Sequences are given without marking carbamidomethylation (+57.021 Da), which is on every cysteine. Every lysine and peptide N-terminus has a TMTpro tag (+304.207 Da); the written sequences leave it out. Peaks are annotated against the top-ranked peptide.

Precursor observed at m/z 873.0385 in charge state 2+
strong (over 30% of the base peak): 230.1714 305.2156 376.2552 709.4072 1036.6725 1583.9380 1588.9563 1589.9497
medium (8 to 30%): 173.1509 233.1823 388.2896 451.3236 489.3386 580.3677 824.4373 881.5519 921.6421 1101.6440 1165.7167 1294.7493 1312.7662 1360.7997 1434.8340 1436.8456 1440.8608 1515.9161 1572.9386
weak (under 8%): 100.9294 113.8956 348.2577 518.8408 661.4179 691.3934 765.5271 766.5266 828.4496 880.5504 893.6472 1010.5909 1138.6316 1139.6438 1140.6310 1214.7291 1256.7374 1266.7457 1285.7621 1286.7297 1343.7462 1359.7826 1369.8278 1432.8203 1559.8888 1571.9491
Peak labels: 1036.67: b(4), 305.22: tag ion, 709.41: y(3), 376.26: b(1), 824.44: y(4), 451.32: y(1), 921.64: b(3), 1294.75: b(6), 489.34: b(2), 1165.72: b(5), 580.37: y(2), 1256.74: y(5), 1369.83: y(6), 348.26: a(1), 893.65: a(3), 518.84: b(4)^2, 691.39: y(3)-H2O
Potential peptides:
1. ALKDEEK: very high
PTMs: only the fixed ones
Precursor mass error: +4.1 ppm
Explained intensity: 38%
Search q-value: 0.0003
Order taken from the database: none

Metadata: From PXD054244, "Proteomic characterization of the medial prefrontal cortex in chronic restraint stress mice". The sample under study is from Mus musculus. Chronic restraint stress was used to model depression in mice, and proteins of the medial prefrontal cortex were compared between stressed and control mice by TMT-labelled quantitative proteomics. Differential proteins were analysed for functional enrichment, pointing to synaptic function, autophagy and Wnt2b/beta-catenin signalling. The sample: material: medial prefrontal cortex. The digestion used trypsin. The experiment used Orbitrap Fusion Lumos as its mass spectrometer.